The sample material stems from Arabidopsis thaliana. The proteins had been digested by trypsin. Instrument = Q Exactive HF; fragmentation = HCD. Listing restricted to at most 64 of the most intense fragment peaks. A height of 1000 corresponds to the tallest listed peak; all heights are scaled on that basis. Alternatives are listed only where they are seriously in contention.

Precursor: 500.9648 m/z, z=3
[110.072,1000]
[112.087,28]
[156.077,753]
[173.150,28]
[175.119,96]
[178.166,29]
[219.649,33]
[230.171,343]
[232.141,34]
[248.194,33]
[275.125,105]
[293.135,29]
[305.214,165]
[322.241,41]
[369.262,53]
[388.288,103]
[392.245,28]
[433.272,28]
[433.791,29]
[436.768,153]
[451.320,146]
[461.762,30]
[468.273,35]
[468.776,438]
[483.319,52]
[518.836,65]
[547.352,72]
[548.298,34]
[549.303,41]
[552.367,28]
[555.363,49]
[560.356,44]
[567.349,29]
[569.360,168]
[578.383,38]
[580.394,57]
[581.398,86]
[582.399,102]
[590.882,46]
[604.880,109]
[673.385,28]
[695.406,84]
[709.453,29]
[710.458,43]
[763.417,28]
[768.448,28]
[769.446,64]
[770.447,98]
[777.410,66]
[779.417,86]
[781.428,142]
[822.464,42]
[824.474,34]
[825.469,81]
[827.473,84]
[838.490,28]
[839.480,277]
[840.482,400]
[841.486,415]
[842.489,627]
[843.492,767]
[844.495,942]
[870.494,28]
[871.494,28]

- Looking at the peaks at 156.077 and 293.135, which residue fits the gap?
  That is a gap of 137.058, so it matches histidine (H) (residue mass 137.059).

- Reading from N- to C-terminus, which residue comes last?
  Histidine, written H.

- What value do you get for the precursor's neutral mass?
  M = (m/z − 1.00728) × 3 = 1499.873 Da.

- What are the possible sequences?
  (+304.21)-K(+304.21)VEATAHH
Chance of being right: 99%

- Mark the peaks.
  m/z 156.08: y(1)
m/z 293.14: y(2)
m/z 369.26: b(1)²⁺
m/z 483.32: b(3)²⁺
m/z 518.84: b(4)²⁺
m/z 569.36: b(5)²⁺
m/z 604.88: b(6)²⁺
m/z 275.13: y(2)-H2O
m/z 560.36: b(5)-H2O²⁺
m/z 110.07: imm H
m/z 305.21: intact tag

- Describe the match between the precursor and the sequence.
  The error is +1.3 ppm, given a calculated m/z of 500.9641.

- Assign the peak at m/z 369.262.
  Identity of m/z 369.262: b(1)²⁺ - the first residue (K), charge 2+.

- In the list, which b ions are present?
  b1, b3, b4, b5 and b6.